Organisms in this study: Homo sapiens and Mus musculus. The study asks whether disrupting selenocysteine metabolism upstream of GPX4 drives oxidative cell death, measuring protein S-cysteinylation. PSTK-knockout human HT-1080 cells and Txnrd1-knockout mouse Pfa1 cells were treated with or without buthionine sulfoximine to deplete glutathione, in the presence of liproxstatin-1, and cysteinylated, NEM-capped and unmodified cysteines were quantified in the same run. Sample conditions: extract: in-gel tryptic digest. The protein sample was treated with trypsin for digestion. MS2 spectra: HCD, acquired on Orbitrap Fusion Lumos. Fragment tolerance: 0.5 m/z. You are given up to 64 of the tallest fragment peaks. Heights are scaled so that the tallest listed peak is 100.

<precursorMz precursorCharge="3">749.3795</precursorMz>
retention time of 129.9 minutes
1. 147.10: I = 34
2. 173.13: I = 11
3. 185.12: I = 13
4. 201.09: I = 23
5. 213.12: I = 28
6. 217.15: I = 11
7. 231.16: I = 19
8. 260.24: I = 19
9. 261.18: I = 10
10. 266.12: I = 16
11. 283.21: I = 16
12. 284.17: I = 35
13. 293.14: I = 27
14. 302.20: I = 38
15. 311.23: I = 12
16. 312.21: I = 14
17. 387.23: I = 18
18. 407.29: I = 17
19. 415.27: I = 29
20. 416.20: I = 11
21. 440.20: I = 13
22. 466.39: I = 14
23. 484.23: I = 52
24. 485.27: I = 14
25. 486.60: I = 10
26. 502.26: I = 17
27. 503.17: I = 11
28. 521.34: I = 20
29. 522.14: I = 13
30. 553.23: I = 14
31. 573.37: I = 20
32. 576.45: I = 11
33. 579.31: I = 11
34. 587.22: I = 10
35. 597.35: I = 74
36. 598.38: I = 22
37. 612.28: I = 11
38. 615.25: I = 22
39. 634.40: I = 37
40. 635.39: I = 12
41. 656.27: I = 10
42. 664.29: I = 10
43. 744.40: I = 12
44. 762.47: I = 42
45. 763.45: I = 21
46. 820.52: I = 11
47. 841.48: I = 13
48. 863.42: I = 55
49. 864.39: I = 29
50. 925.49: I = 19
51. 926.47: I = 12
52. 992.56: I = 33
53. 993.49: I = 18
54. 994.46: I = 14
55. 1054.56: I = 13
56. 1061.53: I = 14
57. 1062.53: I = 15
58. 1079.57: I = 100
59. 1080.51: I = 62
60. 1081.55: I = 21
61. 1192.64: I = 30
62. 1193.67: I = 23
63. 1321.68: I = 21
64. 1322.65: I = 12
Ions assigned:
| m/z | ion |
|---|---|
| 147.10 | y1 |
| 213.12 | b2-H2O |
| 231.16 | b2 |
| 260.24 | y2 |
| 284.17 | b3-H2O |
| 302.20 | b3 |
| 387.23 | a4 |
| 407.29 | y3 |
| 415.27 | b4 |
| 416.20 | b4 iso1 |
| 484.23 | b5-H2O |
| 485.27 | b5-H2O iso1 |
| 502.26 | b5 |
| 521.34 | y4 |
| 615.25 | b6 |
| 634.40 | y5 |
| 635.39 | y5 iso1 |
| 744.40 | b7-H2O |
| 762.47 | b7 |
| 763.45 | b7 iso1 |
| 863.42 | y7 or b15(2+) |
| 925.49 | b8 |
| 926.47 | b8 iso1 |
| 992.56 | y8 |
| 993.49 | y8 iso1 |
| 1054.56 | b9 |
| 1061.53 | y9-H2O |
| 1062.53 | y9-NH3 |
| 1079.57 | y9 |
| 1080.51 | y9 iso1 |
| 1192.64 | y10 |
| 1193.67 | y10 iso1 |
| 1321.68 | y11 |
| 1322.65 | y11 iso1 |
Proposed peptide: [Acetyl]-STAISLFYELSENDLNFIK
Est. probability: 85%
Also possible: something unlisted, 15%
Chemical formula: C103H156N22O34; Mass error: +0.6 ppm; Intensity explained: 65%; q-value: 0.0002; Observed mass: 2245.117 Da